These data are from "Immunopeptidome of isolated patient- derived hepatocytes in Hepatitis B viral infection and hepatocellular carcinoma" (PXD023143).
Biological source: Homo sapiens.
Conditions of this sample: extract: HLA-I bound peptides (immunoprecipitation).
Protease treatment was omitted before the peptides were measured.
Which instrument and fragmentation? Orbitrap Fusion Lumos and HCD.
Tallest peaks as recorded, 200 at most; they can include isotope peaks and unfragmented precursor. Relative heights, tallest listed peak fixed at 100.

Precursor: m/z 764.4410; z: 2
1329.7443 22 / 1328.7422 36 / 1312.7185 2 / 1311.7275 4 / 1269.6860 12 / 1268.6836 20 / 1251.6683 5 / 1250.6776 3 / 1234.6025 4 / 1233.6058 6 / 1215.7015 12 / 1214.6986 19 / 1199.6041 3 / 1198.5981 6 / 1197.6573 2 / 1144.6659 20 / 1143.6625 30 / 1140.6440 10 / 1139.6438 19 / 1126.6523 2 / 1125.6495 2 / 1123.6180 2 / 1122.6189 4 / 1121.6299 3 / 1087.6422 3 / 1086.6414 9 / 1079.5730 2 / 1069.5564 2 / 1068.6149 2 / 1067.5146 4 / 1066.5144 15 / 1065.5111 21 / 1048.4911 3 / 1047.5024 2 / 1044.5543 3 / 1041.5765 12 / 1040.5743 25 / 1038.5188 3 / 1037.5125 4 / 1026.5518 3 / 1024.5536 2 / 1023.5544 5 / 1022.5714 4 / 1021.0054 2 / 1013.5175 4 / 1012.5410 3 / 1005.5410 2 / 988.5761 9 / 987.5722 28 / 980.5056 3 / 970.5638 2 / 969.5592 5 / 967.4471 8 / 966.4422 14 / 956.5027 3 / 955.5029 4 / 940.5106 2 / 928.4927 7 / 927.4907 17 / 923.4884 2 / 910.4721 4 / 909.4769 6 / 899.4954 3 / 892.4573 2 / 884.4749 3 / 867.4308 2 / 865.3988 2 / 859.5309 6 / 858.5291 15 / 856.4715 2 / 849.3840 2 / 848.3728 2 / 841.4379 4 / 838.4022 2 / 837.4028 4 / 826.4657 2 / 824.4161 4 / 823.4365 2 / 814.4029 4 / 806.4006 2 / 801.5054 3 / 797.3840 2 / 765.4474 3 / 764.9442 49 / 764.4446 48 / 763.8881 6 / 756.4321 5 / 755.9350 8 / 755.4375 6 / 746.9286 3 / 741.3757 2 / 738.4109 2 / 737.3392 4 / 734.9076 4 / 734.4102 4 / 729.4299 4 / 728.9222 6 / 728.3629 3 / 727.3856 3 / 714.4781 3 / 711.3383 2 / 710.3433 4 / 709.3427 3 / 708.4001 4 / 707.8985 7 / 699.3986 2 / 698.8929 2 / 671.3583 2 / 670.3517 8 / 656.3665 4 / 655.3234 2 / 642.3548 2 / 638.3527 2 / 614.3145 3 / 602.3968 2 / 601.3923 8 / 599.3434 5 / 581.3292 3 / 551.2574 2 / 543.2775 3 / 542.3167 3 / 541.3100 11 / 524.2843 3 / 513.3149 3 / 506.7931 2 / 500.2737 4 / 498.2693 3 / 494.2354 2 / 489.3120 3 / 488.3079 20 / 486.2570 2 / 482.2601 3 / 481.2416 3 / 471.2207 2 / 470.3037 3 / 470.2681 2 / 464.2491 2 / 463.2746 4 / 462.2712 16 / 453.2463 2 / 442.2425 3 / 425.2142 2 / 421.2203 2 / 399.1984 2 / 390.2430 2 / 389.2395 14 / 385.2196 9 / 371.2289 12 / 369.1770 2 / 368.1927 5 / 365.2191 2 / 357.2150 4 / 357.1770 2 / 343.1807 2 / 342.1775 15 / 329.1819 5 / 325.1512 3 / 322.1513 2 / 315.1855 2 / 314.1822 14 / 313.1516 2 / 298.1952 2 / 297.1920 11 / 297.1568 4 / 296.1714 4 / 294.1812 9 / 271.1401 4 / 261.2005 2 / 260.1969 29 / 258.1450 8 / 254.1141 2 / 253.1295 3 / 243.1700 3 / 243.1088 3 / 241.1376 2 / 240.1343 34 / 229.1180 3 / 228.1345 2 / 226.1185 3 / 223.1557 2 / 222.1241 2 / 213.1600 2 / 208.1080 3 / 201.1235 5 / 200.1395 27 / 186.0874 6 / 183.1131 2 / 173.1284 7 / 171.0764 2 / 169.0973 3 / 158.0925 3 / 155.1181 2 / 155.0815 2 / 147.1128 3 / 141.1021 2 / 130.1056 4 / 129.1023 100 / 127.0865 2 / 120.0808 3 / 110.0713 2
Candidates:
#1 AKNAGVEGSLIVEKI	99%
PTMs: none; Elemental formula: C67H118N18O22; Error: +0.4 ppm; Bonds covered: 14 of 14; Protein match: 60 kDa heat shock protein, mitochondrial (HSPD1, P10809); Position in protein: 480-494; Protein's organism: Homo sapiens; Neutral mass: 1526.867 Da; Residues the ladder does not order: none
Annotation: 764.9442 is parent^2 M+1 | 764.4446 is parent^2 | 1328.7422 is y13 | 240.1343 is internal EK-18 | 1143.6625 is y11 | 260.1969 is y2 | 987.5722 is y9 | 200.1395 is b2 | 1040.5743 is b11 | 1329.7443 is y13 M+1 | 1144.6659 is y11 M+1 | 1268.6836 is b13 | 488.3079 is y4 | 1139.6438 is b12 | 1214.6986 is y12 | 927.4907 is b10 | 342.1775 is internal NAGV | 858.5291 is y8 | 389.2395 is y3 | 314.1822 is b3 | 371.2289 is y3-18 | 1269.6860 is b13 M+1 | 1041.5765 is b11 M+1 | 1215.7015 is y12 M+1 | 541.3100 is b6 | 1140.6440 is b12 M+1 | 988.5761 is y9 M+1 | 1086.6414 is y10 | 385.2196 is b4 | 601.3923 is y5 | 258.1450 is internal EK | 755.9350 is parent-17^2 | 670.3517 is b7 | 928.4927 is b10 M+1 | 186.0874 is internal NA | 755.4375 is parent-18^2 | 728.9222 is y14^2 | 909.4769 is b10-18 | 859.5309 is y8 M+1 | 1023.5544 is b11-17 | 599.3434 is y12-17^2 | 1251.6683 is b13-17 | 368.1927 is b4-17 | 756.4321 is parent-17^2 M+1 | 969.5592 is y9-18 | 710.3433 is b8-17 | 296.1714 is b3-18 | 1311.7275 is y13-17 | 357.2150 is internal VEK | 814.4029 is b9 | 1022.5714 is b11-18 | 729.4299 is y14^2 M+1 | 297.1568 is b3-17 | 910.4721 is b10-18 M+1 | 1122.6189 is b12-17 | 656.3665 is y13-17^2 | 243.1088 is internal NAG | 1087.6422 is y10 M+1 | 243.1700 is y2-17 | 229.1180 is internal VE | 542.3167 is b6 M+1 | 801.5054 is y7 | 899.4954 is a10 | 158.0925 is internal NA-28 | 524.2843 is b6-17 | 513.3149 is a6 | 714.4781 is y6 | 1121.6299 is b12-18 | 442.2425 is b5 | 1250.6776 is b13-18 | 765.4474 is parent^2 M+2 | 489.3120 is y4 M+1 | 241.1376 is internal EK-18 M+1 | 1123.6180 is b12-17 M+1 | 1125.6495 is y11-18 | 425.2142 is b5-17 | 390.2430 is y3 M+1 | 261.2005 is y2 M+1 | 797.3840 is b9-17 | 464.2491 is b10^2 | 671.3583 is b7 M+1 | 183.1131 is b2-17 | 213.1600 is internal IV | 228.1345 is internal AGV | 642.3548 is a7 | 1126.6523 is y11-18 M+1 | 1024.5536 is b11-17 M+1 | 343.1807 is internal NAGV M+1 | 698.8929 is b14^2 | 699.3986 is b14^2 M+1 | 970.5638 is y9-18 M+1 | 602.3968 is y5 M+1 | 315.1855 is b3 M+1 | 357.1770 is internal AGVE
Likely co-fragmented peptide: SLQWGHQEVPAKF/2 at m/z 763.89, with 201.1235 is b2 | 294.1812 is y2 | 329.1819 is b3 | 365.2191 is y3 | 462.2712 is y4 | 709.3427 is b6 | 837.4028 is b7 | 955.5029 is y8 | 966.4422 is b8 | 1065.5111 is b9 | 1198.5981 is y10 | 1233.6058 is b11